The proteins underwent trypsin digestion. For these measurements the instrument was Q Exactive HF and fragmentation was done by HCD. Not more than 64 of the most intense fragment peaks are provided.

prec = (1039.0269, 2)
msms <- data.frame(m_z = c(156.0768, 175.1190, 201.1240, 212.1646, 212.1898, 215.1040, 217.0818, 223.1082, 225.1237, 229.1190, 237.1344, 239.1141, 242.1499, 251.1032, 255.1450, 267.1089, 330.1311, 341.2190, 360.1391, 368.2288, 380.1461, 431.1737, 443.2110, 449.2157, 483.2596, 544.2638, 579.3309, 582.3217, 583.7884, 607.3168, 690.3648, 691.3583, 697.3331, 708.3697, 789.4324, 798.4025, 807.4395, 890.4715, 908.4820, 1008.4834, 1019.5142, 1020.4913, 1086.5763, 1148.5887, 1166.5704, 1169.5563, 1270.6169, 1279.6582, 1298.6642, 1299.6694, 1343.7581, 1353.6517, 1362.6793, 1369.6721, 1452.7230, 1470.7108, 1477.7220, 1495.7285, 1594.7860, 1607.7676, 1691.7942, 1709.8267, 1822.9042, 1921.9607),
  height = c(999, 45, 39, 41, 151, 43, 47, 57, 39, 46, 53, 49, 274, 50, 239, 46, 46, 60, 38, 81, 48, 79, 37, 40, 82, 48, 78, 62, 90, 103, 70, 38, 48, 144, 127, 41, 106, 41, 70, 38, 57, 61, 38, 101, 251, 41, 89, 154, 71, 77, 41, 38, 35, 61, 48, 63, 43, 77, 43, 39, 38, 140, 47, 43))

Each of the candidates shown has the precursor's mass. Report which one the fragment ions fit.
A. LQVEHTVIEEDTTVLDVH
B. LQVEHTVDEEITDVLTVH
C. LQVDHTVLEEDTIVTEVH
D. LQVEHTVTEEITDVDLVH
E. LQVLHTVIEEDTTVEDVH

D
Count the b and y ions that match: 17 for A, 13 for B, 6 for C, 25 for D and 6 for E.

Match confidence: high
Ions assigned: 156.0768 = y1 +H | 255.1450 = y2 +V | 368.2288 = y3 +L | 483.2596 = y4 +D | 582.3217 = y5 +V | 798.4025 = y7 +TD | 1169.5563 = y10 +EEI | 1270.6169 = y11 +T | 1369.6721 = y12 +V | 1470.7108 = y13 +T | 1607.7676 = y14 +H | 242.1499 = b2 +LQ | 341.2190 = b3 +V | 607.3168 = b5 +EH | 708.3697 = b6 +T | 807.4395 = b7 +V | 908.4820 = b8 +T | 1166.5704 = b10 +EE | 583.7884 = b10++ | 1279.6582 = b11 +I | 1495.7285 = b13 +TD | 1594.7860 = b14 +V | 1709.8267 = b15 +D | 1822.9042 = b16 +L | 1921.9607 = b17 +V | 237.1344 = y2-H2O | 1452.7230 = y13-H2O | 225.1237 = b2-NH3 | 690.3648 = b6-H2O | 789.4324 = b7-H2O | 890.4715 = b8-H2O | 1019.5142 = b9-H2O | 1020.4913 = b9-NH3 | 1362.6793 = b12-H2O | 1477.7220 = b13-H2O | 1691.7942 = b15-H2O | 201.1240 = internal TV | 215.1040 = internal DV | 217.0818 = internal TD | 229.1190 = internal VE | 239.1141 = internal HT | 267.1089 = internal EH | 330.1311 = internal DVD | 360.1391 = internal TEE | 431.1737 = internal TDVD | 443.2110 = internal DVDL